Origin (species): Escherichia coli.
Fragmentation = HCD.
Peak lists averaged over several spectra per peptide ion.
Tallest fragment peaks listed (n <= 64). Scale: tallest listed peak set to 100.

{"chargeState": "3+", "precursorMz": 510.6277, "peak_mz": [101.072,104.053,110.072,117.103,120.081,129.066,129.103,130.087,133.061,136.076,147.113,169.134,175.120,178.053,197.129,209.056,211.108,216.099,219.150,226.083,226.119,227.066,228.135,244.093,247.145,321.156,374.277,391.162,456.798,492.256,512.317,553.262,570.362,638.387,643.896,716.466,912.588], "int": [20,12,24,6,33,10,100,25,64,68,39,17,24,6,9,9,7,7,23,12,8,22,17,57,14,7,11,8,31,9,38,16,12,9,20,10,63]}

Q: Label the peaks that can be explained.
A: 101.072 = imm. Q; 120.081 = imm. F; 129.103 = y1-H2O; 130.087 = y1-NH3; 147.113 = y1; 169.134 = internal PV-CO; 197.129 = internal PV; 216.099 = a2; 219.150 = internal FV-CO; 226.083 = b2-H2O; 226.119 = internal QP; 227.066 = b2-NH3; 228.135 = internal VQ; 244.093 = b2; 247.145 = internal FV; 374.277 = y3; 391.162 = b3; 456.798 = y8(2+); 512.317 = y9-NH3(2+); 570.362 = y10(2+); 638.387 = internal PVVKDV; 643.896 = y11(2+); 716.466 = y6; 912.588 = y8

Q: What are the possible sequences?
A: DQFVQPVVKDVKK, 0.99

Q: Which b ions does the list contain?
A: b2 and b3.